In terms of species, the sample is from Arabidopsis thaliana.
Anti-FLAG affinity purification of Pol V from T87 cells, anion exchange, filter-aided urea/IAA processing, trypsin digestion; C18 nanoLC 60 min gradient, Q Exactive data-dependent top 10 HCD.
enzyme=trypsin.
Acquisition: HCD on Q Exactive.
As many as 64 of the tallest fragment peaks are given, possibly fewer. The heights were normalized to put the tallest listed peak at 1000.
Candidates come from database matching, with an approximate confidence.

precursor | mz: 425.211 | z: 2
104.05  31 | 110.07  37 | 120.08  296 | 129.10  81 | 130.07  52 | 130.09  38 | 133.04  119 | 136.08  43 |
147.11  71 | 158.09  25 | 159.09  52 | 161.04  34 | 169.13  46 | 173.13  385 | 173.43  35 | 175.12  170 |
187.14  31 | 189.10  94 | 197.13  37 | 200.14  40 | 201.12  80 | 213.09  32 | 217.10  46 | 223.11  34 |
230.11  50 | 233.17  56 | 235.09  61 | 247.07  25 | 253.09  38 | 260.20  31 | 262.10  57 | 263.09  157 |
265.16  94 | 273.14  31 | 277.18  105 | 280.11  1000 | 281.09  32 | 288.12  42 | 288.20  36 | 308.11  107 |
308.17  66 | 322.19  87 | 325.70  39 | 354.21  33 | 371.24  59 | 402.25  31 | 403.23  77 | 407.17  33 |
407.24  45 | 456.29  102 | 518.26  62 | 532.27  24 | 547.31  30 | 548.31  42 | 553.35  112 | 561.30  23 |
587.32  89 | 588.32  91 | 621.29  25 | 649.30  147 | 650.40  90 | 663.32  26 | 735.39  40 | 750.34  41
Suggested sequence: VSMDELR
Estimated confidence: 0.90
Chemical formula: C34H60N10O13S
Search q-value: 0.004
Order not shown by the fragments: D4-E5
What each peak is: 104.05 M immonium, 158.09 y1-NH3, 175.12 y1, 288.20 y2, 532.27 y4, 663.32 y5, 750.34 y6